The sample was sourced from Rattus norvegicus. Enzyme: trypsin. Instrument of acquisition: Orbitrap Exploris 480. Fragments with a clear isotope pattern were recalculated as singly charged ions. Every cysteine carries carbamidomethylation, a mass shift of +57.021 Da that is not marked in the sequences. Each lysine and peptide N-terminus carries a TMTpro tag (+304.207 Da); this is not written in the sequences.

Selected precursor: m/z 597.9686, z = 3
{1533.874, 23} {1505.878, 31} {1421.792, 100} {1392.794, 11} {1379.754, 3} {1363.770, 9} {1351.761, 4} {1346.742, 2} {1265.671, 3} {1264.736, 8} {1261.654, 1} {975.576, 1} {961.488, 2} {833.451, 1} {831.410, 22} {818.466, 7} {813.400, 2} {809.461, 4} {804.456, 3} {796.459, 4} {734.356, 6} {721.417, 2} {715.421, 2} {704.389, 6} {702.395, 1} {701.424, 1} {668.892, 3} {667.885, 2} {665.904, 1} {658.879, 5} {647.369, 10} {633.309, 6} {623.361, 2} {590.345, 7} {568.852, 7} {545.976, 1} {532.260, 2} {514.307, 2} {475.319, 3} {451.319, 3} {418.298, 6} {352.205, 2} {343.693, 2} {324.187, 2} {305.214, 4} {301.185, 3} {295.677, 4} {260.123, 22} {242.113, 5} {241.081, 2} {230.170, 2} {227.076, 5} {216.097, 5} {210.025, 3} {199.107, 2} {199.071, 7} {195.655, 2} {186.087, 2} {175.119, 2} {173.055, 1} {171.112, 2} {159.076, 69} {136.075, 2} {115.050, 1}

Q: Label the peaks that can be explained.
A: 175.119 y1, 305.214 tag ion, 418.298 b1, 475.319 b2, 532.260 y4, 590.345 b3, 633.309 y5, 647.369 b4, 704.389 b5, 734.356 y6, 813.400 y7-H2O, 831.410 y7, 961.488 b7

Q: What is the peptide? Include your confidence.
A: IGDGGQEPTTGNWR
ID confidence: high
Other possibilities: -

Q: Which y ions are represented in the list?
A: y1, y4, y5, y6 and y7.

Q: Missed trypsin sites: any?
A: Zero missed sites.

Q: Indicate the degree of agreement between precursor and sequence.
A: The calculated m/z equals 597.9697; accordingly, the error equals -1.8 ppm.